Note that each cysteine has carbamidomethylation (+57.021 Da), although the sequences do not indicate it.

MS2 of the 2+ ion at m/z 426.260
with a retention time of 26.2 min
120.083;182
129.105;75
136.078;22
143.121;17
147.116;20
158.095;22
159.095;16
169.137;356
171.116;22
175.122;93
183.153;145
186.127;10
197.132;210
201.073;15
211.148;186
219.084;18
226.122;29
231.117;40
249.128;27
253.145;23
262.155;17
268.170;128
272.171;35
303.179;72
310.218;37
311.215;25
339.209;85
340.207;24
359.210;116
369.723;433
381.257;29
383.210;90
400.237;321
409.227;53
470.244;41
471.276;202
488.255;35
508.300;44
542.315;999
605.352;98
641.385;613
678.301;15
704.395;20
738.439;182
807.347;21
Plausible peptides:
1. LPVAAPGAR 99%
Modifications: none | Chemical formula: C38H66N12O10 | Monoisotopic mass: 850.5025 Da | Matched intensity: 81% | Cleavages seen: 7 of 8 | Source protein: Retbindin (RTBDN, Q9BSG5) | Residues: 171-179 | Residues the ladder does not order: G7-A8
Fragment ions: VA-CO internal 143.121, y1-NH3+ 158.095, PV-CO internal 169.137, VA internal 171.116, y1+ 175.122, a2+ 183.153, PV internal 197.132, b2+ 211.148, APG internal 226.122, PVA internal 268.170, y3+ 303.179, b3+ 310.218, PVAA internal 339.209, y8++ 369.723, b4+ 381.257, y4-NH3+ 383.210, y4+ 400.237, y5+ 471.276, y6+ 542.315, y7+ 641.385, y8+ 738.439

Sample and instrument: Source organism: Homo sapiens. Tandem mass spectra were obtained by HCD.